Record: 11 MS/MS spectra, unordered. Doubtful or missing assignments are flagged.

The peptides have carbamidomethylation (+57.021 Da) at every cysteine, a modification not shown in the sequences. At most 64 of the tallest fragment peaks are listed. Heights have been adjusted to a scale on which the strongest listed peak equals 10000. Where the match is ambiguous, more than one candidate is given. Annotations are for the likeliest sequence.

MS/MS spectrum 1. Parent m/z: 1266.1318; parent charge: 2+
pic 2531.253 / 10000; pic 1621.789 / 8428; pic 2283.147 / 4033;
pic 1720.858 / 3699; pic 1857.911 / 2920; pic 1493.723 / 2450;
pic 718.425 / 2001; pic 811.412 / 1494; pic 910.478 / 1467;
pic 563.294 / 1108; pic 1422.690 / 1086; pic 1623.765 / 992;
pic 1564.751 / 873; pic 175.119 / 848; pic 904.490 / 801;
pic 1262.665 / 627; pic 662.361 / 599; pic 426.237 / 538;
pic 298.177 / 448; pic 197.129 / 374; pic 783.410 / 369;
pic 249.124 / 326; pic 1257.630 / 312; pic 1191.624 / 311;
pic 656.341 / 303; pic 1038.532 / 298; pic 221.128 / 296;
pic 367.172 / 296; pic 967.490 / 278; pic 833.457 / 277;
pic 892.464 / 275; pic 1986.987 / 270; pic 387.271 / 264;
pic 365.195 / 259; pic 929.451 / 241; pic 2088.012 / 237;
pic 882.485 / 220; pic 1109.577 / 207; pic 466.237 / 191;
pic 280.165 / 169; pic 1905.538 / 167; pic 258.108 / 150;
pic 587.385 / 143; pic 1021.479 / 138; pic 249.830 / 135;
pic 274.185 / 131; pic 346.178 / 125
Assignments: 175.119 [y_1 +R], 274.185 [y_2 +V], 387.271 [y_3 +L], 587.385 [y_5 +TV], 718.425 [y_6 +M], 833.457 [y_7 +D], 904.490 [y_8 +A], 1191.624 [y_11 +GMV], 1262.665 [y_12 +A], 1422.690 [y_13 +C], 1493.723 [y_14 +A], 1564.751 [y_15 +A], 1621.789 [y_16 +G], 1720.858 [y_17 +V], 1857.911 [y_18 +H], 929.451 [y_18(2+)], 2283.147 [y_22], 249.124 [b_2 +TF], 346.178 [b_3 +P], 811.412 [b_7], 910.478 [b_8 +V], 967.490 [b_9 +G], 1038.532 [b_10 +A], 1109.577 [b_11 +A], 656.341 [b_6-18], 892.464 [b_8-18], 221.128 [a_2], 783.410 [a_7], 882.485 [a_8], 1257.630 [prec-17(2+)], 2531.253 [prec], 197.129 [int. PV], 280.165 [int. PVT-18], 298.177 [int. PVT], 365.195 [int. QHV], 367.172 [int. TQH], 426.237 [int. PVTQ], 466.237 [int. VTQH], 563.294 [int. PVTQH], 662.361 [int. PVTQHV]
Best hit: TFPVTQHVGAACAGMVADMTVLVR
Chance of being right: 99%

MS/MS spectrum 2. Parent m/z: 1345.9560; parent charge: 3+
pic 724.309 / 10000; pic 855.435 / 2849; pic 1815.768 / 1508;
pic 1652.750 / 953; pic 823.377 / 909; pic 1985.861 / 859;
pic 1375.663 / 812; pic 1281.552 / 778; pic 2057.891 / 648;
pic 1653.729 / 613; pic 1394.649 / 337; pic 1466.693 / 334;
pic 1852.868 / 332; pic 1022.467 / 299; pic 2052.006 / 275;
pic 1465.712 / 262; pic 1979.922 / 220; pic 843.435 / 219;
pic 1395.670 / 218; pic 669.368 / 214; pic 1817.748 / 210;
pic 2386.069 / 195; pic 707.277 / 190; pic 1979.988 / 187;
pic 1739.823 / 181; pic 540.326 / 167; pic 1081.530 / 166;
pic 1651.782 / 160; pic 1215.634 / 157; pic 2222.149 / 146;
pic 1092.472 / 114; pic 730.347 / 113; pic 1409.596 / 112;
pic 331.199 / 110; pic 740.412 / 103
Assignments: 724.309 [y_5], 823.377 [y_6 +V], 1022.467 [y_8 +QA], 1281.552 [y_11 +GSD], 1409.596 [y_12 +Q], 1815.768 [y_15 +YNE], 1985.861 [y_17 +GI], 540.326 [b_5], 669.368 [b_6 +E], 740.412 [b_7 +A], 855.435 [b_8 +D], 1081.530 [b_10 +PE], 1394.649 [b_13 +NAQ], 1465.712 [b_14 +A], 1651.782 [b_15 +W], 1979.988 [b_18 +SQL], 707.277 [y_5-17]
Best hit: LRQAAEADPENAQAWSQLAGIYNEQGSDQAVPCYER
Chance of being right: 90%

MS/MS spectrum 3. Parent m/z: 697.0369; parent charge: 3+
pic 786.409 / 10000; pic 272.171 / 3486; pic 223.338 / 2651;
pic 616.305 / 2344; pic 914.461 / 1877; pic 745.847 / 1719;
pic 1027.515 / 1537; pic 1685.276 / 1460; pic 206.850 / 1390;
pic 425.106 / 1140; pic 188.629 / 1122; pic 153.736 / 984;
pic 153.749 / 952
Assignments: 272.171 [y_2 +PR], 616.305 [y_5 +SQE], 786.409 [y_7 +GI], 914.461 [y_8 +Q]
Best hit: QASVSEVLTFLQGISQEPR
Chance of being right: 60%

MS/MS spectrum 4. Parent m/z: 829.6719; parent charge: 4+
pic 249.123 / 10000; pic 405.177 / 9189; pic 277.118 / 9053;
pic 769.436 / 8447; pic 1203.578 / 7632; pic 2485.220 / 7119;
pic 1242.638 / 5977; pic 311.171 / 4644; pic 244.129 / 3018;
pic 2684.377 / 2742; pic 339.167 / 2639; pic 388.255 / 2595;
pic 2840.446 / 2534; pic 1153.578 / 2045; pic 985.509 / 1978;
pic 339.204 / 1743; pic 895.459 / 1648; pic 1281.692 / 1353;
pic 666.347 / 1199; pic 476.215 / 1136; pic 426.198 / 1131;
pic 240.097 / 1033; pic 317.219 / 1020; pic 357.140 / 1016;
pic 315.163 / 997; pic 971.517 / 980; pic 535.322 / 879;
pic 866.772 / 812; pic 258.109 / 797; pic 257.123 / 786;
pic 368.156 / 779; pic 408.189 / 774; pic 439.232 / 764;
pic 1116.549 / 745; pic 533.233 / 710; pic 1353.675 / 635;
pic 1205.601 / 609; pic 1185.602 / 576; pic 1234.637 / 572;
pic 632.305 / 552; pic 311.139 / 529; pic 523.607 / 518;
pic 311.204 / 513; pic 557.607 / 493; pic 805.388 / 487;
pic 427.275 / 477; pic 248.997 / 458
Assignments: 317.219 [y_3 +LGK], 388.255 [y_4 +A], 535.322 [y_5 +F], 769.436 [y_7 +PH], 985.509 [y_9 +SE], 1116.549 [y_10 +M], 1203.578 [y_11 +S], 666.347 [y_12(2+) +K], 1242.638 [y_23(2+)], 2684.377 [y_25 +SL], 895.459 [y_25(3+)], 2840.446 [y_27 +GV], 277.118 [b_2 +FE], 405.177 [b_3 +Q], 476.215 [b_4 +A], 533.233 [b_5 +G], 632.305 [b_6 +V], 1185.602 [y_22-17(2+)], 249.123 [a_2], 240.097 [int. EQ-18], 244.129 [int. GVS], 257.123 [int. QAG], 258.109 [int. EQ], 315.163 [int. AGVS]
Best hit: FEQAGVSLPDLTAARDEALKSMSEPHFALGK
Chance of being right: 90%

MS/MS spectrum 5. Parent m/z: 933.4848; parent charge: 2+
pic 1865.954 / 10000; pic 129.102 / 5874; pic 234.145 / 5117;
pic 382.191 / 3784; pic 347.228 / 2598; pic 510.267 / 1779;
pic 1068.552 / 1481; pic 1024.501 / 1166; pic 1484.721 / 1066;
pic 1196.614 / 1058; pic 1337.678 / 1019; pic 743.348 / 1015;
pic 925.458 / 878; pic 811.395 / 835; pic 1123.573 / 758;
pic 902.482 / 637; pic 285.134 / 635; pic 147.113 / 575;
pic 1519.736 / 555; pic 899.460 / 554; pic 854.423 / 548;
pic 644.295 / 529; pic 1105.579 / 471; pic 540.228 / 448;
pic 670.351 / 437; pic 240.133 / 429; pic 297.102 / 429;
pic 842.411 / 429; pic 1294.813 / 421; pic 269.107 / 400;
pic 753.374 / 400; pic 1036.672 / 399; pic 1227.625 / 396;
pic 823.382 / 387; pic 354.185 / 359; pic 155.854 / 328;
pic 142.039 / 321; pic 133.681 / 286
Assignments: 147.113 [y_1 +K], 234.145 [y_2 +S], 347.228 [y_3 +I], 753.374 [y_6 +NYE], 854.423 [y_7 +T], 1068.552 [y_9 +TL], 1196.614 [y_10 +Q], 670.351 [b_6], 899.460 [b_8 +QT], 1227.625 [b_11 +LTN], 1519.736 [b_13 +YE], 129.102 [y_1-18], 240.133 [b_2-17], 1865.954 [prec]
Best hit: KQDANLQTLTNYEISK
Chance of being right: 99%

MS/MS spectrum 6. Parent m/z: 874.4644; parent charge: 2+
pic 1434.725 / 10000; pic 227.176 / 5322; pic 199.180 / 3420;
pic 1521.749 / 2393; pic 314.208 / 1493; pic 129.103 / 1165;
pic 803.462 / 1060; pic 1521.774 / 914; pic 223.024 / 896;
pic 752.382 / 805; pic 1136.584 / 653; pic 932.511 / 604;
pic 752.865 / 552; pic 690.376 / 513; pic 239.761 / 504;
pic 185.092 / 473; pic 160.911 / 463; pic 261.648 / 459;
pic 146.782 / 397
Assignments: 690.376 [y_6], 803.462 [y_7 +L], 932.511 [y_8 +E], 1136.584 [y_10 +GF], 1434.725 [y_13 +PSN], 1521.749 [y_14 +S], 227.176 [b_2 +IL], 314.208 [b_3 +S], 129.103 [y_1-18], 752.382 [y_14-18(2+)], 752.865 [y_14-17(2+)], 199.180 [a_2], 185.092 [int. SP]
Best hit: ILSPSNGFELSAEKQK
Chance of being right: 90%

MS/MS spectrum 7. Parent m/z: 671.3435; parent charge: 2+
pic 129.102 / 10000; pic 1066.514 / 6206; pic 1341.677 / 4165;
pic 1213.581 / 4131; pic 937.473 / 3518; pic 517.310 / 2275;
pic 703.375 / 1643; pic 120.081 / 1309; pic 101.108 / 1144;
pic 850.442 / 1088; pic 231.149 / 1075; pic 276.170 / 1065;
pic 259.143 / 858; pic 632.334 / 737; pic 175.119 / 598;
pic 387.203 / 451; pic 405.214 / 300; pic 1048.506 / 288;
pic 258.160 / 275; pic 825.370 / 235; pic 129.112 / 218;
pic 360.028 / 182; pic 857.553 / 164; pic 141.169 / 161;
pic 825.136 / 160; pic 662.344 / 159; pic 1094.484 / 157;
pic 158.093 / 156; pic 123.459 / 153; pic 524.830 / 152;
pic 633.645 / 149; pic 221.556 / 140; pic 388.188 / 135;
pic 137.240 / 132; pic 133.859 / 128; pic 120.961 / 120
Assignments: 175.119 [y_1 +R], 517.310 [y_4 +LQT], 632.334 [y_5 +D], 703.375 [y_6 +A], 850.442 [y_7 +F], 937.473 [y_8 +S], 1213.581 [y_10 +FE], 276.170 [b_2 +KF], 405.214 [b_3 +E], 825.370 [b_7], 1066.514 [b_9 +LQ], 158.093 [y_1-17], 258.160 [b_2-18], 259.143 [b_2-17], 387.203 [b_3-18], 388.188 [b_3-17], 1048.506 [b_9-18], 101.108 [a_1], 662.344 [prec-18(2+)], 1341.677 [prec], 120.081 [imm(F)], 129.112 [imm(R)]
Best hit: KFESFADLQTR
Chance of being right: 99%

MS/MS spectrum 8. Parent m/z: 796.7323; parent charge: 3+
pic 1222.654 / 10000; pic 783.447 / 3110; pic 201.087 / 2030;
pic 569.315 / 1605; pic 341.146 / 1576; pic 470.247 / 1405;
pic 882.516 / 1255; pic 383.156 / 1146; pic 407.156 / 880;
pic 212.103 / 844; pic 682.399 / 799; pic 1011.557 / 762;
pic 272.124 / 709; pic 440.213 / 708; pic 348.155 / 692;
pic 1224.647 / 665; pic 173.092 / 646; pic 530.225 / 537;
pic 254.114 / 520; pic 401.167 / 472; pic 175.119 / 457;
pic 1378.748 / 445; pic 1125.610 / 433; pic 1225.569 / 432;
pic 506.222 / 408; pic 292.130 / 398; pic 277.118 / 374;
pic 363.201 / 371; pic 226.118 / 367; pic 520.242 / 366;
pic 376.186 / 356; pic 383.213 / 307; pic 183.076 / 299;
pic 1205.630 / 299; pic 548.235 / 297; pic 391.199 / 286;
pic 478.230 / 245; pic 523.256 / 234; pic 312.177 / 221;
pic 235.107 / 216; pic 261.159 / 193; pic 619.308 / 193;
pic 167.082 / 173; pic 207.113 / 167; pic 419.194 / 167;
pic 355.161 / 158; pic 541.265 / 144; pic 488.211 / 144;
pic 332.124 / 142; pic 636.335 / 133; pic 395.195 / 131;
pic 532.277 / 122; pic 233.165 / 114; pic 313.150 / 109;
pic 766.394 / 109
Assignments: 175.119 [y_1 +R], 312.177 [y_2 +H], 383.213 [y_3 +A], 470.247 [y_4 +S], 569.315 [y_5 +V], 682.399 [y_6 +I], 783.447 [y_7 +T], 882.516 [y_8 +V], 1011.557 [y_9 +E], 1125.610 [y_10 +N], 1222.654 [y_11 +P], 1378.748 [y_13 +GV], 201.087 [b_2 +EA], 272.124 [b_3 +A], 401.167 [b_4 +E], 548.235 [b_5 +F], 1205.630 [y_11-17], 183.076 [b_2-18], 254.114 [b_3-18], 383.156 [b_4-18], 530.225 [b_5-18], 173.092 [a_2], 520.242 [a_5], 207.113 [int. SF-28], 212.103 [int. PN], 233.165 [int. FL-28], 235.107 [int. SF], 261.159 [int. FL], 277.118 [int. EF], 292.130 [int. SFG], 341.146 [int. PNE], 348.155 [int. AEF], 376.186 [int. FLD], 391.199 [int. SFGV], 407.156 [int. DSFG], 419.194 [int. AAEF], 440.213 [int. VPNE], 541.265 [int. PNEVT]
Best hit: EAAEFLDSFGVPNEVTIVSAHR
Chance of being right: 99%

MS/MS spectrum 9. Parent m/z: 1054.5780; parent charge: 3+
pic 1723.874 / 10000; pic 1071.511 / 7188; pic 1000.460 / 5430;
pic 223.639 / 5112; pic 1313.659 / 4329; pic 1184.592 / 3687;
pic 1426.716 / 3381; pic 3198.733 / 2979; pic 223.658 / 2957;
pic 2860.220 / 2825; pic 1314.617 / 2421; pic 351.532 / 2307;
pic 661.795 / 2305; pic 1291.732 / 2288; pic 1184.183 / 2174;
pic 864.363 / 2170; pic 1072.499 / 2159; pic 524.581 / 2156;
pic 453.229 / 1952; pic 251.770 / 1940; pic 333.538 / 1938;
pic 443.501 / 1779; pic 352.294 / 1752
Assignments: 453.229 [y_3 +MFR], 1000.460 [y_8], 1071.511 [y_9 +A], 1184.592 [y_10 +L], 1426.716 [y_12 +IE], 1723.874 [y_15 +PSL]
Best hit: NVISINKGPLALAFPSLIELANYNGVMFR
Chance of being right: 60%

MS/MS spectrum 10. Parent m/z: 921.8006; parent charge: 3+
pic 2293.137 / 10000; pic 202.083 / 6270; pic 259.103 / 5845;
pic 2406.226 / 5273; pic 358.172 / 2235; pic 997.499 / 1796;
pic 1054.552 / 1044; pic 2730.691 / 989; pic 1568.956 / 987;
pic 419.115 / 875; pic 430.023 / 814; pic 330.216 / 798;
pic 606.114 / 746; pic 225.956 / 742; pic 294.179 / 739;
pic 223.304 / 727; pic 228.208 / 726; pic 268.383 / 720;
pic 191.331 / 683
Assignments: 997.499 [y_16(2+)], 2293.137 [y_19 +GEI], 2406.226 [y_20 +L], 202.083 [b_2 +NS], 259.103 [b_3 +G], 358.172 [b_4 +V]
Best hit: NSGVLGEIYQNIVVEWRNEGISMR
Chance of being right: 60%

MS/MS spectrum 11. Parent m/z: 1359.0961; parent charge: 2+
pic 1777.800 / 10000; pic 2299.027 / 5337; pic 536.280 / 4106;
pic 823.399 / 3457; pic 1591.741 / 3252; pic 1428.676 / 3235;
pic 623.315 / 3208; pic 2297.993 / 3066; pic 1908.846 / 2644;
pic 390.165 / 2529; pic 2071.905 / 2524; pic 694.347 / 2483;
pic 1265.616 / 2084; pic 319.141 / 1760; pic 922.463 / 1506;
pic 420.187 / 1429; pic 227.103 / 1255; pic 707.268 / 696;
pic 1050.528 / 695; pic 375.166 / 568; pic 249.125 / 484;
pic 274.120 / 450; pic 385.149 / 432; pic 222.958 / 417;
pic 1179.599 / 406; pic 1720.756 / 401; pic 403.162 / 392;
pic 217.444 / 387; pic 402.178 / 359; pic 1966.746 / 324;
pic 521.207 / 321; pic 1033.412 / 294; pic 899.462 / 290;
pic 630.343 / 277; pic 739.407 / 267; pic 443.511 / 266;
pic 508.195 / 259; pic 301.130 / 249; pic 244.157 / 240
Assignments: 536.280 [y_4], 623.315 [y_5 +S], 694.347 [y_6 +A], 823.399 [y_7 +E], 922.463 [y_8 +V], 1050.528 [y_9 +Q], 1265.616 [y_11 +SQ], 1428.676 [y_12 +Y], 1591.741 [y_13 +Y], 1777.800 [y_15 +GE], 1908.846 [y_16 +M], 2071.905 [y_17 +Y], 2297.993 [y_19 +PE], 319.141 [b_3 +GNF], 420.187 [b_4 +T], 301.130 [b_3-18], 402.178 [b_4-18], 403.162 [b_4-17], 227.103 [int. PE], 249.125 [int. FT], 390.165 [int. PEY], 521.207 [int. PEYM], 707.268 [int. PEYMGE]
Best hit: GNFTPEYMGEYYSQQVEASPYTR
Chance of being right: 99%

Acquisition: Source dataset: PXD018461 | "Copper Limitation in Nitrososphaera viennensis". The sample material stems from Nitrososphaera viennensis EN76. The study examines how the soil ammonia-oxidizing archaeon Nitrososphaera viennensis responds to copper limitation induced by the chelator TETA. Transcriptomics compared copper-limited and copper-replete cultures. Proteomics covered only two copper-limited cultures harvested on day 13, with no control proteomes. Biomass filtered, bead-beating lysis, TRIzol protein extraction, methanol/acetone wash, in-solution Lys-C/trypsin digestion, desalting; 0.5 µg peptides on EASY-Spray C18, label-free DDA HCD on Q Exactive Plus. Digestion was done with trypsin. Instrument of acquisition: Q Exactive Plus. Charge deconvolution was applied to those fragments whose charge was readable.